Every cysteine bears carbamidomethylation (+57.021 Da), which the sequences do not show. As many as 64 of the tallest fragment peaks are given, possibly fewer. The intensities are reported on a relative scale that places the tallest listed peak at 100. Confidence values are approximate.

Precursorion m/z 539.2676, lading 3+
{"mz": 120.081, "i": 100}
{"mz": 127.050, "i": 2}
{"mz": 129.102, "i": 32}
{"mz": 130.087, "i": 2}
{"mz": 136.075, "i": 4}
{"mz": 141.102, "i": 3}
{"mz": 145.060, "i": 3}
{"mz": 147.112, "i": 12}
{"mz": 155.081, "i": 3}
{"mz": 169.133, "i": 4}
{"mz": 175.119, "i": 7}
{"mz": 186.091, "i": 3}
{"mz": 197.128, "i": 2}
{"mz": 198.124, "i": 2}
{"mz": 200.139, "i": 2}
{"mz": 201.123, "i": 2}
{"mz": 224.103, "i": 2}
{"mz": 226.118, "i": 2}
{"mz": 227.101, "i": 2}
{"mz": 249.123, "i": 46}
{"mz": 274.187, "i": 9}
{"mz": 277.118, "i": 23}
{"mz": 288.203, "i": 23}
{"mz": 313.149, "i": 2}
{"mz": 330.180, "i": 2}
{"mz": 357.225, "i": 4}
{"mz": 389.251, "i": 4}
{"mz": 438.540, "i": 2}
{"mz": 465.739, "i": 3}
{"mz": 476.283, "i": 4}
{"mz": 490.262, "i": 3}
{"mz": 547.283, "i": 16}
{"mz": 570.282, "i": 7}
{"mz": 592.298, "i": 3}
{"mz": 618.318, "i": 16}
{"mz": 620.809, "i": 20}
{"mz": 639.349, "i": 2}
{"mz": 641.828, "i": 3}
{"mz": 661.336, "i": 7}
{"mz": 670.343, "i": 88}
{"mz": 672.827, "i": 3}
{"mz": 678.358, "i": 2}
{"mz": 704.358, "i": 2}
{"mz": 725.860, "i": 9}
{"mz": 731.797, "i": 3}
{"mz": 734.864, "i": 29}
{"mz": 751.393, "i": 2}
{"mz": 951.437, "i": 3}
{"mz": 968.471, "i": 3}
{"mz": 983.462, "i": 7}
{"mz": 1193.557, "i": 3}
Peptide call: FEVTRPCSYSK(gg)K
ID confidence: 0.99
Other candidates: none
Mods: a diglycine remnant of ubiquitin on K11
Precursor mass error: -0.9 ppm
Share of listed intensity explained: 74%
Protein match: Ras GTPase-activating protein 3 (Rasa3, Q60790)
Location: 200-211
Species: Mus musculus
Cleavage: one end was not made by the enzyme
Order not fixed by the main ion series: P6-S8
Interpreted peaks: 120.081: imm(F) | 670.343: y10^2+ | 249.123: a2 | 129.102: y1-H2O | 734.864: y11^2+ | 277.118: b2 | 620.809: y9^2+ | 147.112: y1 | 725.860: y11-H2O^2+ | 570.282: y8^2+ | 661.336: y10-H2O^2+ | 983.462: y7 | 357.225: int(VTR) | 389.251: y2 | 136.075: imm(Y) | 476.283: y3 | 330.180: int(SK(gg)) | 639.349: y4 | 201.123: int(VT) | 130.087: y1-NH3

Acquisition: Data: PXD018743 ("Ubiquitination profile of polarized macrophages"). The specimen is from Mus musculus. Experimental condition: material: macrophages; treatment: vehicle (PBS); extract: K-ε-GG ubiquitin remnant peptide enrichment. Protein cleavage by trypsin. The mass spectrometer used was Q Exactive, with HCD as the fragmentation method.